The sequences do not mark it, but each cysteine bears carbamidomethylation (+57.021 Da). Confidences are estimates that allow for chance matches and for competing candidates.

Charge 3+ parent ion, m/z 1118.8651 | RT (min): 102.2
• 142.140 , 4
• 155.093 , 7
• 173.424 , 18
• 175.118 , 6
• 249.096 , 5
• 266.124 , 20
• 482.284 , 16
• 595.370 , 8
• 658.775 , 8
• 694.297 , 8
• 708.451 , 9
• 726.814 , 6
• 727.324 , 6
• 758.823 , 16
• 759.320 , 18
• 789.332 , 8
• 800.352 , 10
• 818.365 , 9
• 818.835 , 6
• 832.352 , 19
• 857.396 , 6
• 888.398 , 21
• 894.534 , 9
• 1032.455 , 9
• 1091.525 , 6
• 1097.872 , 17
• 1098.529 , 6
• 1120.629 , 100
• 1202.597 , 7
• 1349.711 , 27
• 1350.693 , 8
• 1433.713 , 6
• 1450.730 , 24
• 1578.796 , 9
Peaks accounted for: 175.118 = y1; 249.096 = b2-NH3; 266.124 = b2; 482.284 = y4; 595.370 = y5; 658.775 = b11 2+; 694.297 = b12 2+; 708.451 = y6; 758.823 = b13 2+; 759.320 = b13 2+ 13C; 789.332 = b6; 832.352 = b14 2+; 888.398 = b7; 894.534 = y7; 1032.455 = b9; 1120.629 = y9; 1349.711 = y12; 1433.713 = y13-NH3; 1450.730 = y13; 1578.796 = y14
Assignment: HQCSYLVGSHM[+15.9949]AEFLQTGGDPEWLLGLHR
Probability: 98%
Formula: C148H220N42O44S2; Precursor error: +0.7 ppm; Explained intensity: 75%; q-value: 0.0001; From protein: Sestrin-2 (SESN2, P58004); Residues: 123-151; Protein's organism: Homo sapiens; Order not fixed by the main ion series: H1-Q2, C3-L6, G8-S9, H10-M11, G18-D20, P21-E22, G26-H28

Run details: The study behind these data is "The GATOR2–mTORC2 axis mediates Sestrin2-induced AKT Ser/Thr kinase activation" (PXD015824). The sample originates from Homo sapiens. The enzyme used for digestion was trypsin. Instrument used: Orbitrap Fusion. Fragmentation used: HCD.